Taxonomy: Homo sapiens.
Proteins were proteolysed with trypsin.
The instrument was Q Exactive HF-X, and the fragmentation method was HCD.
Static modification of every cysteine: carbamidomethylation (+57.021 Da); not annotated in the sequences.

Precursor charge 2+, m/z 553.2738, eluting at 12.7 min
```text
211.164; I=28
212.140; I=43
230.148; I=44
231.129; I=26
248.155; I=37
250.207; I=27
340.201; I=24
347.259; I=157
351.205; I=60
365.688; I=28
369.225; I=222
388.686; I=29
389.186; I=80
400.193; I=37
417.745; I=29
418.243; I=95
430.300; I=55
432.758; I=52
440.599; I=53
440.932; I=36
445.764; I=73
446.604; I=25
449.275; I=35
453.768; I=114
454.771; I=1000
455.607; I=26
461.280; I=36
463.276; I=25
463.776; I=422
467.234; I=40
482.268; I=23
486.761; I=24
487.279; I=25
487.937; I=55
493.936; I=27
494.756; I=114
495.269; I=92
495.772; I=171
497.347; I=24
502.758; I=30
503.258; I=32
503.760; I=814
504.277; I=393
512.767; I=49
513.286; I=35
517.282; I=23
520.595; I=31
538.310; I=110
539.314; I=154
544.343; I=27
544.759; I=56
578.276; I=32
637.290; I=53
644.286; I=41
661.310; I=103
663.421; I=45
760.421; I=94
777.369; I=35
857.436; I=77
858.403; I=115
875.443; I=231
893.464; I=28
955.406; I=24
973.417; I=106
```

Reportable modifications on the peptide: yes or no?
Yes. The peptide carries the following: a SILAC label on K1, phosphorylation on T6 and a SILAC label on K9.

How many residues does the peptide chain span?
9 residues.

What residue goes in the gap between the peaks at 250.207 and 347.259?
The spacing comes out at 97.052. That corresponds to proline (P), residue mass 97.053.

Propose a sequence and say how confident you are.
K(+4.03)DSENT(+79.97)PVK(+4.03), very high, 99%

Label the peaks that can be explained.
230.148 (b2-H2O+); 231.129 (b2-NH3+); 248.155 (b2+); 250.207 (y2+); 347.259 (y3+); 430.300 (y4-H3PO4+); 504.277 (p-H3PO4++); 544.343 (y5-H3PO4+); 544.759 (p-NH3++); 578.276 (b5+); 661.310 (b6-H3PO4+); 760.421 (y7-H3PO4+); 857.436 (b8-H3PO4+); 858.403 (y7+); 875.443 (y8-H3PO4+); 955.406 (b8+); 973.417 (y8+)